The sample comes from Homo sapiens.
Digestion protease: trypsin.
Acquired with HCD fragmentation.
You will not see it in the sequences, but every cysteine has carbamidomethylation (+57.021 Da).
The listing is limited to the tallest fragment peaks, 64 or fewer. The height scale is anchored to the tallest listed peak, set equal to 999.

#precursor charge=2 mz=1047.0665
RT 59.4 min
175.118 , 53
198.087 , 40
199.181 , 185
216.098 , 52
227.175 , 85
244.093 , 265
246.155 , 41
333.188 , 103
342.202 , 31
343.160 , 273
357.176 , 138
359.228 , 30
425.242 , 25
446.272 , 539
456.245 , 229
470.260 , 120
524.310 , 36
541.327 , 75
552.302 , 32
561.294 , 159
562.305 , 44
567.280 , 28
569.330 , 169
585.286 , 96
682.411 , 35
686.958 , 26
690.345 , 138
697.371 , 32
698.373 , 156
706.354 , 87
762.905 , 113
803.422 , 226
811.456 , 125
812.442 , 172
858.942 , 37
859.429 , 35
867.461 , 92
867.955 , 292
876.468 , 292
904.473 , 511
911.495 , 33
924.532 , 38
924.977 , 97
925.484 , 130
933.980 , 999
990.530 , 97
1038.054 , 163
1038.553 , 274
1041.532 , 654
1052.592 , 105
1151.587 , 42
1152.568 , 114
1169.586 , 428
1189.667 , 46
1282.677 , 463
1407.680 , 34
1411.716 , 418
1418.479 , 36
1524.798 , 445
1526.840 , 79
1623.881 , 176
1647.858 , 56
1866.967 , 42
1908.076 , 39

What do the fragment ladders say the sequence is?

The precursor ion at m/z 1047.0665 carries charge 2+, so its neutral mass is 2092.118 Da.

From a start of water plus a proton (19.018), the y ions read from the C-terminal end:
y1 175.118: +156.100 = R
y2 246.155: +71.037 = A
y3 333.188: +87.033 = S
y4 446.272: +113.084 = L/I
y5 561.294: +115.022 = D
y6 690.345: +129.051 = E
y7 803.422: +113.077 = L/I
y8 904.473: +101.051 = T
y9 1041.532: +137.059 = H
y10 1169.586: +128.054 = Q
y11 1282.677: +113.091 = L/I
y12 1411.716: +129.039 = E
y13 1524.798: +113.082 = L/I
y14 1623.881: +99.083 = V
y16 1866.967: +243.086 = a gap that may be D + Q, or E + N, or G + W (this step gives no order)
MH+ exceeds the last y ion by 226.16, corresponding to perhaps L/I + L/I

From the N-terminus, the b series, with one proton (1.007) as its origin:
b2 227.175: +226.168 = perhaps L/I + L/I
b3 342.202: +115.027 = perhaps D
b4 470.260: +128.058 = Q
b5 569.330: +99.070 = V
b6 682.411: +113.081 = L/I
b7 811.456: +129.045 = E
b8 924.532: +113.076 = L/I
b9 1052.592: +128.060 = Q
b10 1189.667: +137.075 = H
b ion 1647.858: +458.191 = residues not identified by this step

These steps get as far as (226.168 Da)(115.027 Da)QVLELQHTLEDLSAR, leaving the gaps open. L is written for L/I.

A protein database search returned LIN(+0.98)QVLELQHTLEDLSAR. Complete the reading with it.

The gap of 226.168 is LI, calculated 226.168.
The gap of 115.027 is N(+0.98), calculated 115.027.
The whole peptide comes to 2092.116 Da, against 2092.118 measured.

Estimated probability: 0.99
Matched peaks:
mz,ion
175.12,y1
199.18,a2
216.10,int(N(+0.98)Q-CO)
227.18,b2
244.09,int(N(+0.98)Q)
246.16,y2
333.19,y3
342.20,b3
343.16,int(N(+0.98)QV)
357.18,int(IN(+0.98)Q)
446.27,y4
456.25,int(IN(+0.98)QV)
470.26,b4
552.30,b5-NH3
561.29,y5
569.33,b5
682.41,b6
690.35,y6
706.35,y12++
762.91,y13++
803.42,y7
811.46,b7
812.44,y14++
867.46,y15-H2O++
867.96,y15-NH3++
876.47,y15++
904.47,y8
924.53,b8
924.98,y16-H2O++
925.48,y16-H2O++ isotope
933.98,y16++
990.53,y17++
1038.05,precursor-H2O++
1038.55,precursor-NH3++
1041.53,y9
1052.59,b9
1151.59,y10-H2O
1152.57,y10-NH3
1169.59,y10
1189.67,b10
1282.68,y11
1411.72,y12
1524.80,y13
1623.88,y14
1647.86,b14
1866.97,y16